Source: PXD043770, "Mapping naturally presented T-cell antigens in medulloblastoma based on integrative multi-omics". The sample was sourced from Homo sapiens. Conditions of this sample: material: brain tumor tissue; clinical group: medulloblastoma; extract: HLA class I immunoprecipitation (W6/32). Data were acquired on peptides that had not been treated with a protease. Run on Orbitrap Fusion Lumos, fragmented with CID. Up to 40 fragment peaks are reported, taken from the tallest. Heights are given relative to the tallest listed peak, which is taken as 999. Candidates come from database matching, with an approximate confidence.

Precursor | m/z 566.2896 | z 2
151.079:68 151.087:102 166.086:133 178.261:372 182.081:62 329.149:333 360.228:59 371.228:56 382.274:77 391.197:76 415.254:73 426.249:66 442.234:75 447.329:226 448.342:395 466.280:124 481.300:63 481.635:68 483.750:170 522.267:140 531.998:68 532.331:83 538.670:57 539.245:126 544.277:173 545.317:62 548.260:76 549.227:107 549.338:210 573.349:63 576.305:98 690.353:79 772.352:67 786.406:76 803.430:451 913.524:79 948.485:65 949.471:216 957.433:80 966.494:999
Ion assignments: {"166.086": "y1", "329.149": "y2", "442.234": "y3", "772.352": "y6", "360.228": "b3", "576.305": "b5", "690.353": "b6", "803.430": "b7", "966.494": "b8", "539.245": "y4-17", "786.406": "b7-17", "948.485": "b8-18", "949.471": "b8-17", "391.197": "NLY internal"}
Best hit: IFVDTNLYF - 0.99
Modifications: none
Calculated monoisotopic mass: 1130.5648 Da
Error: -0.1 ppm
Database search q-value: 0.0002
Stretches of unproven order: I1-V3, D4-T5